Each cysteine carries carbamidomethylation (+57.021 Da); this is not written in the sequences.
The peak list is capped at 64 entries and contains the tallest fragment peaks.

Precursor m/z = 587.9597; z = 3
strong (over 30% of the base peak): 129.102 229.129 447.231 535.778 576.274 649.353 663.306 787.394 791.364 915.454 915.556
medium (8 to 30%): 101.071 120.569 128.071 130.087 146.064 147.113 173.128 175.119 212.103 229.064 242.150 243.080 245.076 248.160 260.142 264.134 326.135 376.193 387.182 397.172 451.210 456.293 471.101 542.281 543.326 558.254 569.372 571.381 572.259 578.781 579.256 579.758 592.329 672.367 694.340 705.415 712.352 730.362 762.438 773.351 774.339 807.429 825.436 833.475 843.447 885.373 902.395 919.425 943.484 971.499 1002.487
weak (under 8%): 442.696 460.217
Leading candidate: [Acetyl]-EKELTSLQQSEASNR
Probability correct: 0.30
Neutral mass: 1760.857 Da
Fragment matches: 101.071 [imm Q]; 175.119 [y(1)]; 242.150 [int(LQ)]; 376.193 [y(3)]; 387.182 [y(7)-H2O(2+)]; 447.231 [y(4)]; 451.210 [y(8)-H2O(2+)]; 460.217 [y(8)(2+)]; 542.281 [b(4)]; 576.274 [y(5)]; 663.306 [y(6)]; 712.352 [b(6)-H2O]; 730.362 [b(6)]; 773.351 [y(7)-H2O]; 774.339 [y(7)-NH3]; 787.394 [y(14)-NH3(2+)]; 791.364 [y(7)]; 825.436 [b(7)-H2O]; 843.447 [b(7)]; 902.395 [y(8)-NH3]; 919.425 [y(8)]; 971.499 [b(8)]

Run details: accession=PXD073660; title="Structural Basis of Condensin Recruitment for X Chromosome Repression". Organism: Caenorhabditis elegans. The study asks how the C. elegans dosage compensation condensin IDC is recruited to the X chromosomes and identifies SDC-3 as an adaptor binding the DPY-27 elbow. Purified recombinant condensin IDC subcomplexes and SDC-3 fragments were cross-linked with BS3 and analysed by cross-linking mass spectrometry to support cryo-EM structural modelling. Recorded for this sample: treatment: BS3 cross-linking; dose: 0.5 mM BS3; extract: in-gel trypsin digest of cross-linked bands. Digestion enzyme: trypsin. Instrument of acquisition: Orbitrap Ascend.